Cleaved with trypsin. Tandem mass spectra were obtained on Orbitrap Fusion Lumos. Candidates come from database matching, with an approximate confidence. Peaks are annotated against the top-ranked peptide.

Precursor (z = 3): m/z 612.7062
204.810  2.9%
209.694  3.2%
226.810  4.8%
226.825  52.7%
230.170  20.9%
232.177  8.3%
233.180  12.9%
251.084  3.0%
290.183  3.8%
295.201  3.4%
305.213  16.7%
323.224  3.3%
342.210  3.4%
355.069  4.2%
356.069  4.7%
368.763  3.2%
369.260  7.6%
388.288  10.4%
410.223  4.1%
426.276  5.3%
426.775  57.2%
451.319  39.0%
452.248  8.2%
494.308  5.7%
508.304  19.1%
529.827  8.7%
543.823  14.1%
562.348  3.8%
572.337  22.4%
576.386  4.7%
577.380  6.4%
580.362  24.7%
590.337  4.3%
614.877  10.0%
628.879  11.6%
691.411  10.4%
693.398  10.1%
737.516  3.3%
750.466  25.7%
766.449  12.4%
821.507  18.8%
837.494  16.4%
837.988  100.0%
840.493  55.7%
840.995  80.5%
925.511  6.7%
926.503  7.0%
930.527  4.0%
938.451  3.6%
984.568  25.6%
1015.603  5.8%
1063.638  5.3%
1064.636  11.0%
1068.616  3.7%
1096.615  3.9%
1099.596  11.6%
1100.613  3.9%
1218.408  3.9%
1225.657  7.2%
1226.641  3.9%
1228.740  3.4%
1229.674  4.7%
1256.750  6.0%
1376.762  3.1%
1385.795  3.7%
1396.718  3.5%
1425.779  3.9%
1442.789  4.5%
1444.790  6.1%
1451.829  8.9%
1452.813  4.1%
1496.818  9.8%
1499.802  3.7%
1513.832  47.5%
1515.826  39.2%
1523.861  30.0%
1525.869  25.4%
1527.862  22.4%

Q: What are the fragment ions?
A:
305.213 cleaved tag
369.260 b1^2
426.775 b2^2
451.319 y1
508.304 b3^2
543.823 b4^2
562.348 y2-H2O
572.337 b5^2
580.362 y2
628.879 b6^2
693.398 b7^2
737.516 b1
750.466 y4
821.507 y5
984.568 y6
1015.603 b3
1099.596 y7
1256.750 b6
1385.795 b7

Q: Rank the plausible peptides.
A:
- [TMTpro]-K[TMTpro]DYAGLEK[TMTpro]: 0.99

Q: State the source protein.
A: Adventurous gliding motility protein U (AZI86_10310, A0A150WSN9), residues 643 to 650.

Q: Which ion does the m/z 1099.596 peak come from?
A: m/z 1099.596 represents y7, namely the last 7 residues (DYAGLEK), charge 1+.

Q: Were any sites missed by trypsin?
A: Yes: after K1 (1 in all).

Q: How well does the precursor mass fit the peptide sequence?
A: Calculated m/z: 612.7064; error: -0.4 ppm.